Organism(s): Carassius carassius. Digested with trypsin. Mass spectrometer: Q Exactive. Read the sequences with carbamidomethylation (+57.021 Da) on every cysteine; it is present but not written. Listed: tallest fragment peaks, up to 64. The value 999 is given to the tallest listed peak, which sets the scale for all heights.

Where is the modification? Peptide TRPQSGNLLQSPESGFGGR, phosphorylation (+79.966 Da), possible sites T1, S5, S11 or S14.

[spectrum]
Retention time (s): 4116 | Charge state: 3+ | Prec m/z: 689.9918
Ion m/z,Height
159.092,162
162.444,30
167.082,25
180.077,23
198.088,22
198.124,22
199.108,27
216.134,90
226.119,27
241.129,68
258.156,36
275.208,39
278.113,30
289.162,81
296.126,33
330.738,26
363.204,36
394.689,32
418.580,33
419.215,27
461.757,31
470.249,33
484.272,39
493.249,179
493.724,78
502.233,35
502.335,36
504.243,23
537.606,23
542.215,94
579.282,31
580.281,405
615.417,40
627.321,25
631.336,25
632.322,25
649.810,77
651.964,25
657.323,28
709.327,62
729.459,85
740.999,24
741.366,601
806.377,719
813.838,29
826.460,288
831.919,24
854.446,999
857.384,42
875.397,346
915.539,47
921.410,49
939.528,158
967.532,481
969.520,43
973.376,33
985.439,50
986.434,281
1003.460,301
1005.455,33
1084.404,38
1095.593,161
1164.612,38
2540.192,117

The modification resides on S11; written in full, TRPQSGNLLQS(ph)PESGFGGR. The ion evidence from y6 at 580.281, y7 at 709.327 and y8 at 806.377 matches a modified S11 and not a modification on S14. The evidence from b7 at 741.366, b8 at 854.446 and b9 at 967.532 fits S11 and not S5. When tested against b7 at 741.366, b8 at 854.446 and b9 at 967.532, the placement at S11 holds and the placement at T1 does not.

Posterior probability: 99%
Fragment ions: 854.446 = b8, 806.377 = y8, 741.366 = b7, 967.532 = b9, 580.281 = y6, 875.397 = y9-H3PO4, 1003.460 = y10-H3PO4, 493.249 = y5, 1095.593 = b10, 542.215 = y10-H2O^2, 289.162 = y3, 241.129 = b2-NH3, 709.327 = y7, 857.384 = y16^2, 484.272 = b9^2, 1084.404 = y10-NH3, 1164.612 = b11-H3PO4, 258.156 = b2, 502.233 = y10-H3PO4^2, 973.376 = y9, 394.689 = y8-H2O^2, 419.215 = b8-NH3^2, 226.119 = int PQ, 631.336 = b12-H3PO4^2, 627.321 = b6, 198.124 = int PQ-CO